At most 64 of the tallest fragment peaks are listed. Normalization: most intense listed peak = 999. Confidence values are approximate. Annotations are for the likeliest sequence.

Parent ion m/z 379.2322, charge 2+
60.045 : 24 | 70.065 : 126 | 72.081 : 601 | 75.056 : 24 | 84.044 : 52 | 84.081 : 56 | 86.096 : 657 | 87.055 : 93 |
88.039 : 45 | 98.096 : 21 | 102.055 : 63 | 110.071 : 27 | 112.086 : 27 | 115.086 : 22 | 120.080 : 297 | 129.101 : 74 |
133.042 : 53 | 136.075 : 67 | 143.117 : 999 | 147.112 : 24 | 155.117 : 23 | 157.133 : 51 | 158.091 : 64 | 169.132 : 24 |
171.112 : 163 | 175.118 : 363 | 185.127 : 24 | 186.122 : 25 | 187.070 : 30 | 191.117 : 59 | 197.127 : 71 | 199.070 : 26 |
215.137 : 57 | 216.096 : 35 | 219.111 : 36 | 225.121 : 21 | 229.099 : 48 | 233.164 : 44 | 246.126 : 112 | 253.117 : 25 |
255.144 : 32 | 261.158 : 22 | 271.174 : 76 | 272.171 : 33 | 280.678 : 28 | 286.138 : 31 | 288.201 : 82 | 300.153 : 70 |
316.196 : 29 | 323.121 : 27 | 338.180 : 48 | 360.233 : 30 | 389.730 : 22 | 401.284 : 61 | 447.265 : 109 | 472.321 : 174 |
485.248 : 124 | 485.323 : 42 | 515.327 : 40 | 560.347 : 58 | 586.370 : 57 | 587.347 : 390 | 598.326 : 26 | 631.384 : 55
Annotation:
175.118 → y1+ +R
288.201 → y2+ +L
401.284 → y3+ +L
472.321 → y4+ +A
587.347 → y5+ +D
171.112 → b2+ +AV
286.138 → b3+ +D
158.091 → y1-NH3+
271.174 → y2-NH3+
143.117 → a2+
157.133 → int AL-CO
185.127 → int AL
187.070 → int DA
300.153 → int DAL
72.081 → imm. V
86.096 → imm. L/I
88.039 → imm. D
112.086 → imm. R-NH3
Peptide: AVDALLR
Confidence in the match: 99%
Competing matches: -
Calculated monoisotopic mass: 756.4494 Da
Share of listed intensity explained: 62%
Bonds covered: 5 of 6
Measured neutral mass: 756.450 Da
Order not fixed by the main ion series: A1-V2

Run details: The origin of the sample is Phaeodactylum tricornutum. The study follows the in vivo localisation of fluorescently tagged iron starvation induced proteins in the diatom Phaeodactylum tricornutum under different iron sources and iron status. A global proteomic analysis compared iron-deficient cells with iron-deficient cells exposed to the siderophore-analogue gallium-desferrichrome (Ga(III)-DFCH) to identify cellular responses to siderophores. Digest: trypsin. The experiment used Q Exactive Plus as its mass spectrometer.